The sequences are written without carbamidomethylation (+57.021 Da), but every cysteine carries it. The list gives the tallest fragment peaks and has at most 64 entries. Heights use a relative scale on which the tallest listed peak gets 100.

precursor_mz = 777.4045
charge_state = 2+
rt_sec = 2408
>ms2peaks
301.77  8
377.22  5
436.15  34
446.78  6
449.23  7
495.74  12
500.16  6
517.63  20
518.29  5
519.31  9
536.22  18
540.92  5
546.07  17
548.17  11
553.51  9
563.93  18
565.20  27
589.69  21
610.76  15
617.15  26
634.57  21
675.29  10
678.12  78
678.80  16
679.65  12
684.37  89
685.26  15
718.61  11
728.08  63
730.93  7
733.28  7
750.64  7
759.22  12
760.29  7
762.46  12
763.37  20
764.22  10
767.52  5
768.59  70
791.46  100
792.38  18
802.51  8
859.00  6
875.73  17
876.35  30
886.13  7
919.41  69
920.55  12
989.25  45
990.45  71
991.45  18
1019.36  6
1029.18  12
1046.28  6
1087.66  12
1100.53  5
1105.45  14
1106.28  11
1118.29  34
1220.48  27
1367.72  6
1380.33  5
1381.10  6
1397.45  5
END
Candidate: VSFDDAKLLENFR (99%)
Chemical formula: C70H108N18O22
Share of listed intensity explained: 76%
Order taken from the database: N11-R13
Marked peaks:
y3 436.15
b4 449.23
y8^2 495.74
a5 536.22
b5-H2O 546.07
y4-NH3 548.17
y9^2 553.51
b5 563.93
y4 565.20
y10^2 610.76
b6-H2O 617.15
y5 678.12
y11^2 684.37
y12^2 728.08
b7 763.37
b7 13C 764.22
parent-H2O^2 768.59
y6 791.46
y6 13C 792.38
b8 876.35
y7 919.41
y7 13C 920.55
b9 989.25
y8 990.45
y8 13C 991.45
b10-H2O 1100.53
y9 1105.45
y9 13C 1106.28
b10 1118.29
y10 1220.48
y11 1367.72

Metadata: Source organism: Trichococcus patagoniensis. Proteolysis: trypsin. Spectra from LTQ Orbitrap, fragmentation method CID. Fragment m/z values are accurate only to about 0.5.